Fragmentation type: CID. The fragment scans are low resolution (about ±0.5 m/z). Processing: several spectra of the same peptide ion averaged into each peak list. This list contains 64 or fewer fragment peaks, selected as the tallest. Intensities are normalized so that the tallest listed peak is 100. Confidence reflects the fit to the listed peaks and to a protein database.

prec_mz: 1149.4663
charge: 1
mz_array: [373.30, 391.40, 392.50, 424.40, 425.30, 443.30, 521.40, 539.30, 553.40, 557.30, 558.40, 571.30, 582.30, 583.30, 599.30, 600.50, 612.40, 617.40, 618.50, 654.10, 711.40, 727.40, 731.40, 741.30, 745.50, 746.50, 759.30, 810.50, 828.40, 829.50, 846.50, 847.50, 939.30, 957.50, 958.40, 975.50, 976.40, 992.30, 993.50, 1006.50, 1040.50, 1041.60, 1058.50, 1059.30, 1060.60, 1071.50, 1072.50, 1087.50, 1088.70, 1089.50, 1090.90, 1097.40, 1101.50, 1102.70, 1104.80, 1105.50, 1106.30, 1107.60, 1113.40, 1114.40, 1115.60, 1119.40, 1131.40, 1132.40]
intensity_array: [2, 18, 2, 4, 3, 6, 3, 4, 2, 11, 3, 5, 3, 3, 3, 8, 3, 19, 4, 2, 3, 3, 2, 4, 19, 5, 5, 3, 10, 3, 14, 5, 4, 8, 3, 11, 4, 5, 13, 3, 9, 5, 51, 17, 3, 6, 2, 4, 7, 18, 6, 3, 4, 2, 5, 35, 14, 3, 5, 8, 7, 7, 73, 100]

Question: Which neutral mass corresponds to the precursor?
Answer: 1148.459 Da [(m/z − 1.00728) × 1].

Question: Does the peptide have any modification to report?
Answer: Yes; cyclised carbamidomethylation on C1 and carbamidomethylation on C2.

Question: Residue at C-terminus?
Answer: R, arginine.

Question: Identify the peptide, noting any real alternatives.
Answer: C[+39.9949]C[+57.0215]TKPESER
Chance of being right: 0.99

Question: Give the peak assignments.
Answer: 391.40 y3; 617.40 y5; 745.50 y6; 975.50 b8; 828.40 b7-H2O; 957.50 b8-H2O; 846.50 y7 or b7; 392.50 y3 13C; 618.50 y5 13C; 746.50 y6 13C; 829.50 b7-H2O 13C; 958.40 b8-H2O 13C; 976.40 b8 13C

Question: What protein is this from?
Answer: Albumin (ALB, P02769), residues 460 to 468.

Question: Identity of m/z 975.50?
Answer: The peak at m/z 975.50 is b8: the first 8 residues (CCTKPESE), charge 1+.

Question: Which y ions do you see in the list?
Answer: y3, y5 and y6.